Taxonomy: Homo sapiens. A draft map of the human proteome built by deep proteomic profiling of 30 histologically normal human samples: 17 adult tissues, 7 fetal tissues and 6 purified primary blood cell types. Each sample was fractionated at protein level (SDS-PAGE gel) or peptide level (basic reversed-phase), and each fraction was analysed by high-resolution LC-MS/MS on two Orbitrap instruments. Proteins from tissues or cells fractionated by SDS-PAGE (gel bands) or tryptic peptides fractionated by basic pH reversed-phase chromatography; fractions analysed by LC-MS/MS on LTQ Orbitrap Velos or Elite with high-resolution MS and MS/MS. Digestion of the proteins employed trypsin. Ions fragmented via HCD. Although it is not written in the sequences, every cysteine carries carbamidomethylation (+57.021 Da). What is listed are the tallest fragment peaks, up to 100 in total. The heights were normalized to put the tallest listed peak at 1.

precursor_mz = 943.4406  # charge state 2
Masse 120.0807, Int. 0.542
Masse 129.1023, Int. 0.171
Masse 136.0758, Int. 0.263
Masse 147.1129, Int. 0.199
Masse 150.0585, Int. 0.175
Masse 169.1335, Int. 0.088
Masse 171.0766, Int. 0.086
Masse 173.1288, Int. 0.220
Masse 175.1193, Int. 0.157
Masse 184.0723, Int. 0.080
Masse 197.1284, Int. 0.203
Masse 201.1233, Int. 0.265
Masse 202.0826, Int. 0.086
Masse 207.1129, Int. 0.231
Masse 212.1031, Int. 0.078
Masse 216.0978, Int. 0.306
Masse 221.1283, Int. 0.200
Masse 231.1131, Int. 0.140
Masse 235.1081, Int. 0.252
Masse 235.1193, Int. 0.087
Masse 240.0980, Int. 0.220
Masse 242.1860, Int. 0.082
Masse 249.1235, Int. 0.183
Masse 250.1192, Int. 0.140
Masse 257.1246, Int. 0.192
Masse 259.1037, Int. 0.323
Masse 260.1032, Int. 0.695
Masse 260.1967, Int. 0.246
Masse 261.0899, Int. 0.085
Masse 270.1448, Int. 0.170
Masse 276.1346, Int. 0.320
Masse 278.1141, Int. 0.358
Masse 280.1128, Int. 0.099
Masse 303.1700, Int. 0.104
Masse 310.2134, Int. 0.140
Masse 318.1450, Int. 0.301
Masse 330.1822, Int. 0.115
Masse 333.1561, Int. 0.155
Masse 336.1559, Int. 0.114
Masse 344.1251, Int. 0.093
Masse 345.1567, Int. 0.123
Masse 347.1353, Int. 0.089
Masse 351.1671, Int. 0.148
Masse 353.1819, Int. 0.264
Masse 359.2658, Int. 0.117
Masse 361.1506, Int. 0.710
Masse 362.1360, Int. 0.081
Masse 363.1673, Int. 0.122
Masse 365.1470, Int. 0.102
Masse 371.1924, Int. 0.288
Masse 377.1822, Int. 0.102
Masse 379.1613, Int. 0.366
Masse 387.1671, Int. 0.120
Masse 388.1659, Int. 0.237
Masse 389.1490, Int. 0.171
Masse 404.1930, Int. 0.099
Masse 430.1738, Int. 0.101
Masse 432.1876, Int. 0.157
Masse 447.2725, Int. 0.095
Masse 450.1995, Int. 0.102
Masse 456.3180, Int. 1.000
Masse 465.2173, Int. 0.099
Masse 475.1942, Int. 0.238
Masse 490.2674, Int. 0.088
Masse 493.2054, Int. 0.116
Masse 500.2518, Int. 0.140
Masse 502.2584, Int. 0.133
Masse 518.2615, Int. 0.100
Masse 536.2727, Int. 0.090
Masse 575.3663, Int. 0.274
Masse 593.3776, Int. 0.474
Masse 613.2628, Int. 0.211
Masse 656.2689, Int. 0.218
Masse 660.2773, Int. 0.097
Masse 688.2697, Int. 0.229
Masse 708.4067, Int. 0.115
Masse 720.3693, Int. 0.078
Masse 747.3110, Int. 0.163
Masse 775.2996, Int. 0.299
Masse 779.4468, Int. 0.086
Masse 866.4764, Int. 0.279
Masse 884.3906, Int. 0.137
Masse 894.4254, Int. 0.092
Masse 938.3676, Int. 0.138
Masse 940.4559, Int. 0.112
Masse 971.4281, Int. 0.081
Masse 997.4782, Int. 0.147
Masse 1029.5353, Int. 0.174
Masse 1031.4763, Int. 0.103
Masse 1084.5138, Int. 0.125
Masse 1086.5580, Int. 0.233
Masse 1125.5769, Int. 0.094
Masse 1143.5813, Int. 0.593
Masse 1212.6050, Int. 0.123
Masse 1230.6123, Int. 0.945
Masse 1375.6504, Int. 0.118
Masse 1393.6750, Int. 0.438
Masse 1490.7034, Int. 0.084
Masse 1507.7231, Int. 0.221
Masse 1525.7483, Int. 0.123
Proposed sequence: [Carbamyl]-SFTNYSGGYSADHPVIK - 0.99
Calculated mass: 1884.8642 Da; Precursor error: +1.3 ppm; Matched intensity: 57%; Species: Homo sapiens; Order not fixed by the main ion series: S1-F2
Peak identities: y1 at 147.1129; y2 at 260.1967; y3 at 359.2658; y4 at 456.3180; y5 at 593.3776; y6 at 708.4067; y7 at 779.4468; y8 at 866.4764; y9 at 1029.5353; y10 at 1086.5580; y11 at 1143.5813; y12 at 1230.6123; y13 at 1393.6750; y14 at 1507.7231; b2 at 278.1141; b3 at 379.1613; b4 at 493.2054; b5 at 656.2689; y1-H2O at 129.1023; y2-H2O at 242.1860; y11-H2O at 1125.5769; y12-H2O at 1212.6050; y14-NH3 at 1490.7034; b2-H2O at 260.1032; b3-H2O at 361.1506; b4-H2O at 475.1942; a2 at 250.1192; a3 at 351.1671; internal-PV-CO at 169.1335; internal-SGG-H2O at 184.0723; internal-PV at 197.1284; internal-SGG at 202.0826; internal-TN at 216.0978; internal-FT-CO at 221.1283; internal-FT-H2O at 231.1131; internal-HP at 235.1193; internal-FT at 249.1235; internal-PVI at 310.2134; internal-FTN-H2O at 345.1567; internal-NYS-H2O at 347.1353; internal-FTN at 363.1673; internal-NYS at 365.1470; internal-HPVI at 447.2725; Imm-F at 120.0807; Imm-Y at 136.0758